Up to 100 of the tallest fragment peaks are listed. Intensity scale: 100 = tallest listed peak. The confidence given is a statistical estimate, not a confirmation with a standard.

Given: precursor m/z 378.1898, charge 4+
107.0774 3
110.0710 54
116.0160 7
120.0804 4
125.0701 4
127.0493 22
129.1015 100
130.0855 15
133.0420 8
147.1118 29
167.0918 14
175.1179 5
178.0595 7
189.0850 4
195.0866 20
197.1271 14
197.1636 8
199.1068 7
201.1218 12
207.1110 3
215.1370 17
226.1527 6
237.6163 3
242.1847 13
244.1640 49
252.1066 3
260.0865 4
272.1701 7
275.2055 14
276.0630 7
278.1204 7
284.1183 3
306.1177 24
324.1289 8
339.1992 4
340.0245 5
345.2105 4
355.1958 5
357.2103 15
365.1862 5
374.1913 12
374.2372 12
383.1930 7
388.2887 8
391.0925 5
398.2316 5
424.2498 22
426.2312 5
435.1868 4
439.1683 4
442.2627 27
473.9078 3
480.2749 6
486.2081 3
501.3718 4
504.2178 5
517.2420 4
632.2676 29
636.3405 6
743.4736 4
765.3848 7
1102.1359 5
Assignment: KIDC[Carbamidomethyl]DLEGHPTPK
Probability correct: 99%
Competing matches: -
PTMs: carbamidomethylation on C4; Molecular formula: C64H104N18O22S; Monoisotopic mass: 1508.7293 Da; Precursor neutral mass: 1508.730 Da; Stretches of unproven order: K1-I2, G8-H9
Peak labels:
- y1-H2O, 129.1015
- H immonium, 110.0710
- y2, 244.1640
- y1, 147.1118
- b5, 632.2676
- y4, 442.2627
- int(EGH-H2O), 306.1177
- y4-H2O, 424.2498
- int(GH), 195.0866
- b3, 357.2103
- y1-NH3, 130.0855
- int(GH-CO), 167.0918
- b2, 242.1847
- y7-H2O^2, 374.1913
- C(cam) immonium, 133.0420
- int(EGH), 324.1289
- int(DC[Carbamidomethyl]), 276.0630
- y7, 765.3848
- int(PT), 199.1068
- y7^2, 383.1930
- y6, 636.3405
- y2-H2O, 226.1527
- int(DC[Carbamidomethyl]D), 391.0925
- b4, 517.2420
- y3, 345.2105
- b3-H2O, 339.1992

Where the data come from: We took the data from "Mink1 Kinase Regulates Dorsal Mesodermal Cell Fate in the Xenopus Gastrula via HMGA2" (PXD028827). Sample origin: Xenopus tropicalis. Recorded for this sample: material: whole embryo lysate, soluble fraction; genotype: mink1 crispant; treatment: Cas9 with mink1 sgRNA injection; time: stage 10. Note that the instrument was LTQ Orbitrap Elite.